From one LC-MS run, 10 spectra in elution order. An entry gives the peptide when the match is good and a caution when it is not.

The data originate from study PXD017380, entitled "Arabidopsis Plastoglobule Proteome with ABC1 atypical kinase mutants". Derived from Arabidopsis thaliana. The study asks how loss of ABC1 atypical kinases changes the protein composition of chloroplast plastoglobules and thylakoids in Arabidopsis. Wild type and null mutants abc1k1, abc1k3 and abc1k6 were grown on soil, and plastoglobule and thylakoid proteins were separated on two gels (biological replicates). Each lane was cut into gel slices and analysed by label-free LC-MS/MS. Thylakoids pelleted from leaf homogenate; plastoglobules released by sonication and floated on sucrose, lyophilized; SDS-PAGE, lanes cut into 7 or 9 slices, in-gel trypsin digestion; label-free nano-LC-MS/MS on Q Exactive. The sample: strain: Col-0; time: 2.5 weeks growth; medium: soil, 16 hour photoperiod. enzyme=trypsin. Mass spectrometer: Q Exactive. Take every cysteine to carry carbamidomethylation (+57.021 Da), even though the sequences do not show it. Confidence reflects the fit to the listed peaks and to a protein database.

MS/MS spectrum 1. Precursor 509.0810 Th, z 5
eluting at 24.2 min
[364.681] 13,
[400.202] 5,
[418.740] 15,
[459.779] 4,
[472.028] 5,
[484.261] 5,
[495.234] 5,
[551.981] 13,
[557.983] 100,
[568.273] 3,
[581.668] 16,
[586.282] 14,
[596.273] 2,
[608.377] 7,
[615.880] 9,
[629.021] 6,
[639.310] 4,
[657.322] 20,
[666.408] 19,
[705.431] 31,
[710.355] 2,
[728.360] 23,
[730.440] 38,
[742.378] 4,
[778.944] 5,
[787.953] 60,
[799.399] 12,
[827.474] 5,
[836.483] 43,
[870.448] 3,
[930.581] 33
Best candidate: SKDSPAAAAAPDGATATKPKPPPIGPK (90%)
Molecular formula: C112H185N31O36 | Precursor error: +3.4 ppm
Annotated peaks:
ion	m/z
y6	608.377
y7	705.431
y9	930.581
y12++	615.880
y13++	666.408
y15++	730.440
y16++	787.953
y17++	836.483
y17+++	557.983
y18+++	581.668
y20+++	629.021
b6	586.282
b7	657.322
b8	728.360
b8++	364.681
b9	799.399
b9++	400.202
b10	870.448
y16-H2O++	778.944
y17-H2O++	827.474
b6-H2O	568.273
b7-H2O	639.310
b8-H2O	710.355

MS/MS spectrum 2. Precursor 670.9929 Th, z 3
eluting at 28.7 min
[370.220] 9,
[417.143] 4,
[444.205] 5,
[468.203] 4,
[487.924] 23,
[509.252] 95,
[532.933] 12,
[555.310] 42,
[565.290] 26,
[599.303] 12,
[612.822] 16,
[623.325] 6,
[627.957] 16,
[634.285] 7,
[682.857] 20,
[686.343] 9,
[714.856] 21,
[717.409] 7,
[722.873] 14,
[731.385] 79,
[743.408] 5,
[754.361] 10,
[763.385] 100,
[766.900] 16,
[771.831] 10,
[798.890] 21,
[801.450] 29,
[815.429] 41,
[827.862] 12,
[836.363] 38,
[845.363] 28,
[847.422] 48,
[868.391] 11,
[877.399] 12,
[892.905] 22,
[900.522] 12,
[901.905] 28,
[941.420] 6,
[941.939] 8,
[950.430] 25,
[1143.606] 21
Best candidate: SETPAPGM[Oxidation]N[Deamidated]GAIEVPRPDR (90%)
Molecular formula: C83H135N25O31S | Precursor error: +4.6 ppm
Annotated peaks:
ion	m/z
y6++	370.220
y10++	555.310
y11++	612.822
y12++	686.343
y13++	714.856
y14++	763.385
y15++	798.890
y16++	847.422
y16+++	565.290
y5-NH3	623.325
y13-CH4SO++	682.857
y14-CH4SO++	731.385
y14-H2O++	754.361
y15-CH4SO++	766.900
y16-CH4SO++	815.429
b5-H2O	468.203
internal PGM[Oxidation]N[Deamidated]	417.143

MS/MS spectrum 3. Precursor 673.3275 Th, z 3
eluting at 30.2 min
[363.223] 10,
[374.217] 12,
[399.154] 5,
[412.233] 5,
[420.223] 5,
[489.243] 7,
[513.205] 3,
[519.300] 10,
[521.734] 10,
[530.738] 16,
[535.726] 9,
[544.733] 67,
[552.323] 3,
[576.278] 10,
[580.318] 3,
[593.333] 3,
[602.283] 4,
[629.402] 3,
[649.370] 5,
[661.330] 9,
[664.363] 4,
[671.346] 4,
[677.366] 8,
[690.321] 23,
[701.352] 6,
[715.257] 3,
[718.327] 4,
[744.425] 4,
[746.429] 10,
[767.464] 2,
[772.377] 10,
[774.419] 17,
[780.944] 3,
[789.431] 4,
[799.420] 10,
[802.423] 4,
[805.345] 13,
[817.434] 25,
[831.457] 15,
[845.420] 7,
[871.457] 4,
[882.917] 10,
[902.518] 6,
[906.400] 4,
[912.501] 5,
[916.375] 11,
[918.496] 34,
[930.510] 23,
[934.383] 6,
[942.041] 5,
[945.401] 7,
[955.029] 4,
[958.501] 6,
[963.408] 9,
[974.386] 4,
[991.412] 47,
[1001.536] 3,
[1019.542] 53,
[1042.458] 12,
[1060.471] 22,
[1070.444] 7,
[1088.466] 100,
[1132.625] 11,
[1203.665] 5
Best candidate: VGPPPAPSGGLPGT[Formyl]DNSDQAR (85%)
Molecular formula: C84H132N26O32 | Precursor error: +5.2 ppm
Annotated peaks:
ion	m/z
y3	374.217
y4	489.243
y5	576.278
y6	690.321
y7	805.345
y8	934.383
y9	991.412
y10	1088.466
y10++	544.733
y18++	882.917
b6	519.300
b10	817.434
b11	930.510
y8-H2O	916.375
y9-NH3	974.386
y10-H2O	1070.444
y10-H2O++	535.726
b10-H2O	799.420
b11-H2O	912.501
a10	789.431
a11	902.518
internal PGT[Formyl]D	399.154

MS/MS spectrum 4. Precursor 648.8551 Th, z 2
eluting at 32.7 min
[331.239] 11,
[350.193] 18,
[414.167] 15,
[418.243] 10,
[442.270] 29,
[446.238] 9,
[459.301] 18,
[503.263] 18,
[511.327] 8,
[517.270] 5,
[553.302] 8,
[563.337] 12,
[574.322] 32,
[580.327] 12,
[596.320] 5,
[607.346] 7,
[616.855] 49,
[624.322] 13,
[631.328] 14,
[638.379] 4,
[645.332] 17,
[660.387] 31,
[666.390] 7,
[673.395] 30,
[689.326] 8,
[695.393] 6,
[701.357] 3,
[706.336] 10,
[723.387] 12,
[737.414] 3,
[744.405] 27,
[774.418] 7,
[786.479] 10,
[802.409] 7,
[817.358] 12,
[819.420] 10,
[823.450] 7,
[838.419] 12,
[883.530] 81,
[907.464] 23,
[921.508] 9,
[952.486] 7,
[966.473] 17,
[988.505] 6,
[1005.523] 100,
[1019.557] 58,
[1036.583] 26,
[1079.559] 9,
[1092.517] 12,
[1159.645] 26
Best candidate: M[Oxidation]IH[Oxidation]PIVDQLAK (75%)
Annotated peaks:
ion	m/z
y3	331.239
y4	459.301
y5	574.322
y6	673.395
y7	786.479
y8	883.530
y8++	442.270
y9	1036.583
b5	624.322
b6	723.387
b7	838.419
b8	966.473
b9	1079.559
y9-NH3	1019.557
b7-CH4SO	774.418
a6	695.393
precursor-CH4SO++	616.855
internal PIVDQ	553.302
internal PIVDQL	666.390

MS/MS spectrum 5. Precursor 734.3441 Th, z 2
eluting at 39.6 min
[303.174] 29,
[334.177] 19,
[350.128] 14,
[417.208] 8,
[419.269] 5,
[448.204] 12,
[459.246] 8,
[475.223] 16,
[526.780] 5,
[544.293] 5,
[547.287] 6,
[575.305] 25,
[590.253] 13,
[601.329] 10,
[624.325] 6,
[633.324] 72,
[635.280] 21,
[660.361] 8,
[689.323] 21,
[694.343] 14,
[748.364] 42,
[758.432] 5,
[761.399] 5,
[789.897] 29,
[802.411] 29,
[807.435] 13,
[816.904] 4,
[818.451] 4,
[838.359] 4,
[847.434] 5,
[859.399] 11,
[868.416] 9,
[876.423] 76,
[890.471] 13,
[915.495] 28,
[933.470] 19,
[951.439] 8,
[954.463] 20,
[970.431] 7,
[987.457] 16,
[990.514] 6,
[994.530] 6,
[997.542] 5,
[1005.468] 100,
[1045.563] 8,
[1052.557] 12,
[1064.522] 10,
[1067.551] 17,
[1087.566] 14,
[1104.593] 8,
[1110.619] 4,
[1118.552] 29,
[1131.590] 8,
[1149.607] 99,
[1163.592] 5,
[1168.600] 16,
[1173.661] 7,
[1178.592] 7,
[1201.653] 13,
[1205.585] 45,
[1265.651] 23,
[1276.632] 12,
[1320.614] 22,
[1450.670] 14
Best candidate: FDSLEQLD[Dehydrated]EFSR (50%) or FDSLEQLDEFS[Dehydrated]R (20%) or FDSLEQLDE[Dehydrated]FSR (15%)
From protein: Cytochrome b559 subunit alpha (psbE, P56779) | Protein positions: 70-81
Annotated peaks (top candidate):
ion	m/z
y5	635.280
y6	748.364
y7	876.423
y8	1005.468
y9	1118.552
y10	1205.585
y11	1320.614
y7-NH3	859.399
y8-H2O	987.457

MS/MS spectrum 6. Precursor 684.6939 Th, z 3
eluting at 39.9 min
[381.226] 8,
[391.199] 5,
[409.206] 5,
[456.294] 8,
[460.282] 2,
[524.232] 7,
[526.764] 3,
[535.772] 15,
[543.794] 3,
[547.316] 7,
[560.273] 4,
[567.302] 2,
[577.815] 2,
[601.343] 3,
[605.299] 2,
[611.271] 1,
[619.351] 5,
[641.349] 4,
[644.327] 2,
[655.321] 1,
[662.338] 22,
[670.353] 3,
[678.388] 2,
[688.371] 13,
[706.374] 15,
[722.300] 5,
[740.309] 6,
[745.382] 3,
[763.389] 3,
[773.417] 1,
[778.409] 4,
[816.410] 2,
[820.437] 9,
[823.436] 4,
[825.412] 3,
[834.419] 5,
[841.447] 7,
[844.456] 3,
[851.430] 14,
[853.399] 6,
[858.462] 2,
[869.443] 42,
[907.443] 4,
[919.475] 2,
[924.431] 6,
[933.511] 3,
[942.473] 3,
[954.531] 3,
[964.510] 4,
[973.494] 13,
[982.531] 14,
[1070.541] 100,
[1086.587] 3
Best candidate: KFETLSYLPD[Dehydrated]LTDSELAK (80%) or KFETLSYLPDLT[Dehydrated]DSELAK (5%)
Annotated peaks (top candidate):
ion	m/z
y4	460.282
y5	547.316
y6	662.338
y7	763.389
y9	973.494
y10	1070.541
y10++	535.772
b5	619.351
b6	706.374
b7	869.443
b8	982.531
y6-H2O	644.327
y7-H2O	745.382
y8-H2O	858.462
y10-H2O++	526.764
b5-H2O	601.343
b6-H2O	688.371
b7-H2O	851.430
b8-H2O	964.510
a6	678.388
a7	841.447
a8	954.531
internal PD[Dehydrated]LTDS	611.271

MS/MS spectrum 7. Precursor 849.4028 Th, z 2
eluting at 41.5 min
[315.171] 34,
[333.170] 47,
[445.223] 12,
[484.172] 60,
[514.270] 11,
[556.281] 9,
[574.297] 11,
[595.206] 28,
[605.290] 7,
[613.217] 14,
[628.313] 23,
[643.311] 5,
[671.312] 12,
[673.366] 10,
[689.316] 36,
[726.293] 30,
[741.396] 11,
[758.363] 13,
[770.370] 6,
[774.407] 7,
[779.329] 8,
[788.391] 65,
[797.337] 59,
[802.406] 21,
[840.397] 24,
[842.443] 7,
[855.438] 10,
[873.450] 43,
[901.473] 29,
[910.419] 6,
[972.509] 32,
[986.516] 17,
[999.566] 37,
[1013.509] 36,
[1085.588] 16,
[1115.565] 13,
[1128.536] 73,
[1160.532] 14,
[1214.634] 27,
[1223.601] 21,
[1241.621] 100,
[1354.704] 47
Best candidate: not identified

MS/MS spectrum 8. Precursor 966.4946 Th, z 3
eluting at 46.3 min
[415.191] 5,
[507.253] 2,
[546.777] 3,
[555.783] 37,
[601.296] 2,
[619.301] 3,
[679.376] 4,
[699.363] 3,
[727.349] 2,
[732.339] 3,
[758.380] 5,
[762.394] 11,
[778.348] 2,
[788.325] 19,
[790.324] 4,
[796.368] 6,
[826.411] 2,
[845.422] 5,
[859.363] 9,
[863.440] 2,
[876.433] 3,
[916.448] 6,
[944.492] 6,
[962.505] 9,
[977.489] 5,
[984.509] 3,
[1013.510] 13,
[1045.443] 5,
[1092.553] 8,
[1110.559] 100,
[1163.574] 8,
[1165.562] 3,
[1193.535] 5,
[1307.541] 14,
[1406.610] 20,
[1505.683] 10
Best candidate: SLPTGYMLVPYATFFVPPGTGGGGGGTPAK (60%)
Annotated peaks:
ion	m/z
y10	758.380
y12	916.448
y13	1013.510
y13++	507.253
y14	1110.559
y14++	555.783
b6	619.301
b8	863.440
b9	962.505
y14-H2O	1092.553
y14-H2O++	546.777
b6-H2O	601.296
b7-H2O	732.339
b8-H2O	845.422
b9-H2O	944.492
internal PYATFF	727.349

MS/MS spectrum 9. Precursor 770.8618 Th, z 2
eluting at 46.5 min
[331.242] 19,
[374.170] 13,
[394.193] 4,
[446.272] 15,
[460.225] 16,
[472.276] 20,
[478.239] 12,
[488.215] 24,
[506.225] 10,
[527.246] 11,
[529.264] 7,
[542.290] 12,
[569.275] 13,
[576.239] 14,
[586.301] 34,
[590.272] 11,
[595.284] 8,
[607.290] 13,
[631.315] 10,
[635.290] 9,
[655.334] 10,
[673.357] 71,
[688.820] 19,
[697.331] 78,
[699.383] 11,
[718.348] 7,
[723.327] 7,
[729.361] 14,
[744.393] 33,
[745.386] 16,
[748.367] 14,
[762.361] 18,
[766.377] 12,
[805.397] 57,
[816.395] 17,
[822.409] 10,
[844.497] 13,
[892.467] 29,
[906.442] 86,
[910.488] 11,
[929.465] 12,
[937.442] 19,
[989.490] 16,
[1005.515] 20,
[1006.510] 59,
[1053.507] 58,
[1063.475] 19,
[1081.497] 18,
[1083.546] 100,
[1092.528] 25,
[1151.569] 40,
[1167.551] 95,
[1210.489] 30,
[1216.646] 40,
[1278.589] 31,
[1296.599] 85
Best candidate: not identified

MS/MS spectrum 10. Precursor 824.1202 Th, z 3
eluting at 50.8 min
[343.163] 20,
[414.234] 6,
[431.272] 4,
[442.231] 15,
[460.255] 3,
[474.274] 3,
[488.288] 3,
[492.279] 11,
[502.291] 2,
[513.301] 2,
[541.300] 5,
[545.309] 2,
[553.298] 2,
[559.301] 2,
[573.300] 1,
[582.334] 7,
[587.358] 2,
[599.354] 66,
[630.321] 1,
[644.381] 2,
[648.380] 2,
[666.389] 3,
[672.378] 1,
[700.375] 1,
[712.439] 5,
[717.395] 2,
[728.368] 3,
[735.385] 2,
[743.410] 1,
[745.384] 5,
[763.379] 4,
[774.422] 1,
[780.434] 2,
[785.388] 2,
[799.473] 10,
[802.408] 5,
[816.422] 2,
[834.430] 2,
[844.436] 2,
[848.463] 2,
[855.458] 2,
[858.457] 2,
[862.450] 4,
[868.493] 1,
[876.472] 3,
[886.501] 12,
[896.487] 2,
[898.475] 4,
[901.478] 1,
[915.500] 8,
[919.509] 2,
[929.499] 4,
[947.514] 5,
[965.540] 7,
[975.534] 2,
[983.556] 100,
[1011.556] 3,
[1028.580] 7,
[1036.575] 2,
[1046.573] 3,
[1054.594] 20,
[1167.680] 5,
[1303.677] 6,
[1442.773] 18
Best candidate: DLNVVGFGLIGW[Dioxidation]LAPSSIPAINGK (85%)
Molecular formula: C114H180N28O33 | Precursor error: +4.9 ppm
Annotated peaks:
ion	m/z
y6	599.354
y7	712.439
y8	799.473
y9	886.501
y10	983.556
y10++	492.279
y11	1054.594
y12	1167.680
y14	1442.773
y19++	965.540
b3	343.163
b4	442.231
b5	541.300
b7	745.384
b8	802.408
b9	915.500
b10	1028.580
b12	1303.677
y4-NH3	414.234
y6-NH3	582.334
y9-H2O	868.493
y11-H2O	1036.575
b7-NH3	728.368
b8-NH3	785.388
b9-NH3	898.475
b10-NH3	1011.556
a7	717.395
a8	774.422
internal PSSIPA	553.298